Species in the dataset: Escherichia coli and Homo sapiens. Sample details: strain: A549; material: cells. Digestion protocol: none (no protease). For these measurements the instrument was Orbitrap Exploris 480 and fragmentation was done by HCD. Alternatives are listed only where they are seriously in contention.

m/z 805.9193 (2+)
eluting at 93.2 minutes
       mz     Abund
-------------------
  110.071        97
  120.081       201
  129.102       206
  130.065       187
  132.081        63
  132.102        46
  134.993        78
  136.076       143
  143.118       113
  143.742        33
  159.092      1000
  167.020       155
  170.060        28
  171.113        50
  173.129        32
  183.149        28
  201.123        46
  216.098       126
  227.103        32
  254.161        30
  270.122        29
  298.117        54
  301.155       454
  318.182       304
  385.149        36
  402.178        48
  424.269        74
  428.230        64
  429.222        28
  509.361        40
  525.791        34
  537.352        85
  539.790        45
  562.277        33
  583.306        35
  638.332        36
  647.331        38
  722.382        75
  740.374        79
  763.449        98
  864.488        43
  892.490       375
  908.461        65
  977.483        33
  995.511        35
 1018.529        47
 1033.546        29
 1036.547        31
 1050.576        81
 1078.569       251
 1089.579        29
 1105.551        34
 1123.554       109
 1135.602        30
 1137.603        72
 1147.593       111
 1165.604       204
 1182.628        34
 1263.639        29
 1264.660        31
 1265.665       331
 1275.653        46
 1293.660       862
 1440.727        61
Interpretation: GLPRLPEEWSQWL
How sure: secure, 99%
Chemical formula: C76H111N19O20
Error: -0.8 ppm
Cleavages seen: 9 of 12
Species: Homo sapiens
Measured neutral mass: 1609.824 Da
Interpreted peaks: 132.10 [y1]; 143.12 [a2]; 159.09 [imm. W]; 171.11 [b2]; 216.10 [internal-SQ]; 227.10 [internal-PE]; 254.16 [internal-PR]; 318.18 [y2]; 402.18 [internal-WSQ]; 424.27 [b4]; 428.23 [y3-18]; 537.35 [b5]; 539.79 [b9^2]; 583.31 [b10^2]; 638.33 [b11-18^2]; 647.33 [b11^2]; 722.38 [internal-PRLPEE]; 740.37 [b12^2]; 763.45 [b7]; 892.49 [b8]; 1050.58 [a9]; 1078.57 [b9]; 1137.60 [a10]; 1147.59 [b10-18]; 1165.60 [b10]; 1265.67 [a11]; 1275.65 [b11-18]; 1293.66 [b11]; 1440.73 [y11]